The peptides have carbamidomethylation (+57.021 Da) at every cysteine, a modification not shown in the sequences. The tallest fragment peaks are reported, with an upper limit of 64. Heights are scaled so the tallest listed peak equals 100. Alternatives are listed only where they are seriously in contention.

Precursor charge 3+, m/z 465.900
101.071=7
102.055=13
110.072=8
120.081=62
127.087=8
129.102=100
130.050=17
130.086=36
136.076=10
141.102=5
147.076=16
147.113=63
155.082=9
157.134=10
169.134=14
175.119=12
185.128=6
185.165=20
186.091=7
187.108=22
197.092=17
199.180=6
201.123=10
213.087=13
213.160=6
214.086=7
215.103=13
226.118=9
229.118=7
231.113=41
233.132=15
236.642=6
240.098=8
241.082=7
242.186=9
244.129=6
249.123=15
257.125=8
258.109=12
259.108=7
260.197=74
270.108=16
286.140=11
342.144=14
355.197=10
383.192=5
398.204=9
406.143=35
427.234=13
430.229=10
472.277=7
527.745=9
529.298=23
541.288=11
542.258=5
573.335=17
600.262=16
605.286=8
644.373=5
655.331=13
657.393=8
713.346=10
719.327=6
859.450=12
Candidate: EFM[Oxidation]ISDKGPDIK
Probability correct: 99%
Could also be: -
Mods: oxidation on M3
Molecular formula: C61H98N14O21S
Calculated monoisotopic mass: 1394.6752 Da
Cleavages seen: 6 of 11
Source protein: Circadian clock oscillator protein KaiC (kaiC, Q79PF4)
Protein's organism: Synechococcus elongatus
Residues the ladder does not order: E1-I4, S5-D6, P9-D10
Labelled peaks:
| m/z | ion |
|---|---|
| 102.055 | a1 |
| 120.081 | immonium F |
| 129.102 | y1-H2O |
| 130.086 | y1-NH3 |
| 147.113 | y1 |
| 236.642 | y4²⁺ |
| 242.186 | y2-H2O |
| 249.123 | a2 |
| 259.108 | b2-H2O |
| 260.197 | y2 |
| 270.108 | internal-GPD |
| 383.192 | internal-GPDI |
| 398.204 | internal-DKGP |
| 406.143 | b3-H2O |
| 430.229 | y8²⁺ |
| 472.277 | y4 |
| 529.298 | y5 |
| 657.393 | y6 |
| 859.450 | y8 |

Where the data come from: The sample was prepared from Synechococcus elongatus PCC 7942 = FACHB-805. Conditions of this sample: strain: PCC 7942; material: isolated thylakoid membranes; genotype: wild type; medium: BG11; treatment: growth light (40 µmol photons m-2 s-1); time: 14 days. Protein digestion was performed with trypsin. The experiment used Q Exactive as its mass spectrometer.